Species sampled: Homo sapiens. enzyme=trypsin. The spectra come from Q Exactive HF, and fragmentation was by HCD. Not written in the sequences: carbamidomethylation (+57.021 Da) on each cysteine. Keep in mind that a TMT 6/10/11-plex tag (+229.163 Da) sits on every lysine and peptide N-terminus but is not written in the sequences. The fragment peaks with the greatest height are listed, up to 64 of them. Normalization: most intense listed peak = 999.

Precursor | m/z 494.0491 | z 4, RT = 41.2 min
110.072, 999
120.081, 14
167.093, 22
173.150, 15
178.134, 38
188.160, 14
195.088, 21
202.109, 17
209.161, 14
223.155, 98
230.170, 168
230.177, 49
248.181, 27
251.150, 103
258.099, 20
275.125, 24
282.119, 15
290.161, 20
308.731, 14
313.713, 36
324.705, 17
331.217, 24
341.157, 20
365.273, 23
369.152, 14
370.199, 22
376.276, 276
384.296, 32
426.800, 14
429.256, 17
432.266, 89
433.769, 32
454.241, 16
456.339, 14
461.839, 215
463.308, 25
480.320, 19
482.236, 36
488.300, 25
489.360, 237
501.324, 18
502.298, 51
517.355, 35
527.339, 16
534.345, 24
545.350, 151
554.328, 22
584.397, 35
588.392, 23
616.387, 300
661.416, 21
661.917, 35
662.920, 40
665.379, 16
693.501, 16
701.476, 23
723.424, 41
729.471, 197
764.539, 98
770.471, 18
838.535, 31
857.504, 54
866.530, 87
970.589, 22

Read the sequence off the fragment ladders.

For the precursor at m/z 494.0491 in charge state 4+, the neutral mass is 1972.167 Da.

y ladder, read from the C-terminal end, beginning with water plus a proton (19.018):
y1 376.276: +357.258 = K(+229.16)
y2 489.360: +113.084 = L/I
y? 770.471: +281.111 = a stretch that the mass alone does not identify
y? 857.504: +87.033 = S
y? 970.589: +113.085 = L/I
From the final y ion to the whole peptide (MH+): 1002.59 = a stretch that the mass alone does not identify

Here is the b series, read from the N-terminus and starting from a proton (1.007):
b1 331.217: +330.210 = T with the terminal +229.16
b2 432.266: +101.049 = T
b3 545.350: +113.084 = L/I
b4 616.387: +71.037 = A
b5 729.471: +113.084 = L/I
b6 866.530: +137.059 = H

Across the two ladders, b 866.530 to the complement of y 970.589: 137.06 = H

So far the sequence reads TTLALHHLS<gap 281.111>LK, with masses in place of the unread parts. L is written for L/I.

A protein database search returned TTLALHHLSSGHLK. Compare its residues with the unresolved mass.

SGH accounts for the 281.111 gap (calc. 281.112).
Total: 1972.162 Da calculated, 1972.167 Da from the precursor.

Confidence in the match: near certain, 99%
Annotation: 110.07 -> imm. H; 167.09 -> internal-GH-CO; 195.09 -> internal-GH; 223.16 -> internal-LH-CO; 230.17 -> tag ion; 251.15 -> internal-LH; 275.13 -> internal-HH; 282.12 -> internal-SGH; 313.71 -> y3++; 331.22 -> b1; 369.15 -> internal-SSGH; 376.28 -> y1; 429.26 -> y6++; 432.27 -> b2; 433.77 -> b6++; 489.36 -> y2; 502.30 -> b7++; 517.36 -> a3; 527.34 -> b3-H2O; 545.35 -> b3; 554.33 -> y8++; 588.39 -> a4; 616.39 -> b4; 665.38 -> b11-H2O++; 701.48 -> a5; 729.47 -> b5; 770.47 -> y5; 838.54 -> a6; 857.50 -> y6; 866.53 -> b6; 970.59 -> y7